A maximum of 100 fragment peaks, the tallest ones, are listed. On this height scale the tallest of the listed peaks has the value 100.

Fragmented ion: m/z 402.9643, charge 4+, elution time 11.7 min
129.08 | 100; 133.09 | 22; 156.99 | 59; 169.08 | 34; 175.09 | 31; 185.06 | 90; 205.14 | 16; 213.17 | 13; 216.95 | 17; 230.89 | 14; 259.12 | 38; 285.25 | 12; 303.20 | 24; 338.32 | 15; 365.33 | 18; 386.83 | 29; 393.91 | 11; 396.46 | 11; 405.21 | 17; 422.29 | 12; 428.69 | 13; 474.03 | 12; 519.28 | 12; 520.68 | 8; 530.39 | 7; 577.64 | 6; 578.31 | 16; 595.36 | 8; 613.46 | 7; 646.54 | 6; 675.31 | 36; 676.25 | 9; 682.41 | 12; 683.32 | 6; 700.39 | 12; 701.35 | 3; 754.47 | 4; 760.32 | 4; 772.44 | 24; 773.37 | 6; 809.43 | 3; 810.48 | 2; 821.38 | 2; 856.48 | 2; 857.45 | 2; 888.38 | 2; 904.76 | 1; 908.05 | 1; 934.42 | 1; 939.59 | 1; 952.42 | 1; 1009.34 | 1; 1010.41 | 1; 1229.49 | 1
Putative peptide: RAHTFSHPPSSTKR
Conf.: 99%
Elemental formula: C69H109N25O20
Theoretical neutral mass: 1607.8281 Da
Species: Homo sapiens
Residues the ladder does not order: R1-H3, T4-F5, S10-T12
Peak assignments: 129.08: a1+; 156.99: y1-H2O+; 175.09: y1+; 285.25: y2-H2O+; 303.20: y2+; 338.32: y6++; 365.33: b3+; 386.83: y7++; 578.31: y5+; 595.36: b5-H2O+; 613.46: b5+; 675.31: y6+; 676.25: y6+ iso1; 682.41: b6-H2O+ or y12-H2O++; 700.39: b6+; 701.35: b6+ iso1; 754.47: y7-H2O+; 772.44: y7+; 773.37: y7+ iso1; 809.43: a7+; 934.42: b8+

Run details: Organism of origin: Homo sapiens. The peptides come from proteins digested with trypsin. Fragmentation by HCD; spectra measured on Orbitrap Fusion. Fragment masses are of low resolution, good to about 0.5 m/z.